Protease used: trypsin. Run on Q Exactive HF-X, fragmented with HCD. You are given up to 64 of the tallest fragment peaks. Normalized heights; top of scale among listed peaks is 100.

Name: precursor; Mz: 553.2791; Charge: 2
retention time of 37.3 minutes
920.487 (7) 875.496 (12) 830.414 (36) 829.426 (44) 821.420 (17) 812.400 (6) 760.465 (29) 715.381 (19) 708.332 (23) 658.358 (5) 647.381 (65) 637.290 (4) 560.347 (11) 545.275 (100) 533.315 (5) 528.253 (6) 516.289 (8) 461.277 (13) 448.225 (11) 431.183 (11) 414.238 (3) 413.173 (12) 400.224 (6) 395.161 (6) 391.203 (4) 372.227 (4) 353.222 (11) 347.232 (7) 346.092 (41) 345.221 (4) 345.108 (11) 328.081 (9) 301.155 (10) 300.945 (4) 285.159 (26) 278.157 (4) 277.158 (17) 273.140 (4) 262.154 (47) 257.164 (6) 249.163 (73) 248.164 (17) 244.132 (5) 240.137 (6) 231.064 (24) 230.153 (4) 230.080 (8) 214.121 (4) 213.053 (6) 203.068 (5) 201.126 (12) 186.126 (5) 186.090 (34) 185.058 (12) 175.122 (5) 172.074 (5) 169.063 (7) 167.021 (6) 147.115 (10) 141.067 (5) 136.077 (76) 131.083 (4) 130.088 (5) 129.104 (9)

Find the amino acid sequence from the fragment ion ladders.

With a charge of 2+, the precursor at m/z 553.2791 amounts to 1104.544 Da as a neutral molecule.

y ladder as read from the C-terminus, with water plus a proton (19.018) as the base:
y1 147.115: +128.097 = K
y2 248.164: +101.049 = T
y3 347.232: +99.068 = V
y4 461.277: +114.045 = N
y5 560.347: +99.070 = V
y6 647.381: +87.034 = S
y7 760.465: +113.084 = L/I
y8 875.496: +115.031 = D
Spacing between the final y ion and MH+: 230.05 = possibly D + D

Starting from a proton (1.007), the b series reads from the N-terminus:
b2 231.064: +230.057 = possibly D + D
b3 346.092: +115.028 = D

Reading, N- to C-terminus: [gap 230.057]DLSVNVTK (unresolved stretches are given as masses). Any L could be I.

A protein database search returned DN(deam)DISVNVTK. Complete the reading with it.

The gap of 230.057 is DN(deam), calculated 230.054.
Calculated mass 1104.530 Da; observed 1104.544 Da.

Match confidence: 99%
Peaks accounted for:
* 129.10 = y1-18
* 130.09 = y1-17
* 147.12 = y1
* 203.07 = a2
* 213.05 = b2-18
* 230.15 = y2-18
* 231.06 = b2
* 248.16 = y2
* 301.16 = int SVN
* 328.08 = b3-18
* 346.09 = b3
* 347.23 = y3
* 372.23 = y7-17^2+
* 400.22 = int SVNV
* 414.24 = int ISVN
* 431.18 = int N(deam)DIS
* 461.28 = y4
* 560.35 = y5
* 647.38 = y6
* 760.47 = y7
* 875.50 = y8